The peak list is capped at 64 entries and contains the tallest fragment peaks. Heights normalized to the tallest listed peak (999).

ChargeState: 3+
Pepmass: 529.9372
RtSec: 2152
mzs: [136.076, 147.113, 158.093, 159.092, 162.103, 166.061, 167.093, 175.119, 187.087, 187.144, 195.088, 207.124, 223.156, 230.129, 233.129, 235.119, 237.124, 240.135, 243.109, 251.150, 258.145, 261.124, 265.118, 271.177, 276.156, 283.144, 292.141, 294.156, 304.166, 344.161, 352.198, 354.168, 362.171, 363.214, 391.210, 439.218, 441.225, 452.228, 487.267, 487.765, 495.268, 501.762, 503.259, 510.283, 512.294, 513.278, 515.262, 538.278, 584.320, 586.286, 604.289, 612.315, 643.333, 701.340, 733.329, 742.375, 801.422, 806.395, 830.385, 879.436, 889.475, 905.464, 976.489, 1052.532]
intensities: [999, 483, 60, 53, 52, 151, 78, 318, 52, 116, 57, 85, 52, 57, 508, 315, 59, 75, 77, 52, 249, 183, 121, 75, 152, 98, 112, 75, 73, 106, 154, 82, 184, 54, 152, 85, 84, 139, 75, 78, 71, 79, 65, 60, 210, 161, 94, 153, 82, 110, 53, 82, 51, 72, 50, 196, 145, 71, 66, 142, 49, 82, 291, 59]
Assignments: 147.113 = y1 +K; 276.156 = y2 +E; 439.218 = y3 +Y; 586.286 = y4 +F; 742.375 = y6 +GV; 879.436 = y7 +H; 976.489 = y8 +P; 261.124 = b2 +PY; 362.171 = b3 +T; 612.315 = b5 +IH; 452.228 = b8^2 +PHG; 501.762 = b9^2 +V; 258.145 = y2-H2O; 344.161 = b3-H2O; 233.129 = a2; 584.320 = a5; 167.093 = internal HG-CO; 195.088 = internal HG; 207.124 = internal HP-CO; 223.156 = internal IH-CO; 235.119 = internal HP; 237.124 = internal YT-CO; 251.150 = internal IH; 265.118 = internal YT; 292.141 = internal PHG; 294.156 = internal HGV; 304.166 = internal GVF; 352.198 = internal TIH; 391.210 = internal PHGV; 441.225 = internal HGVF; 515.262 = internal YTIH; 538.278 = internal PHGVF; 701.340 = internal PHGVFY; 136.076 = immonium Y
Peptide: PYTIHPHGVFYEK, 99%
Explained intensity: 69%
Backbone bonds with an ion: 10 of 12
Source protein: Hephaestin (HEPH, Q9BQS7)
Organism: Homo sapiens

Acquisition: Material from Homo sapiens was analysed. Sample conditions: clinical group: histologically normal; time: fetal; material: gut; extract: SDS-PAGE gel protein fractionation; method: gel fractionation, LTQ Orbitrap Velos; fraction: 04. Proteolytic enzyme: trypsin. Method used for fragmentation: HCD.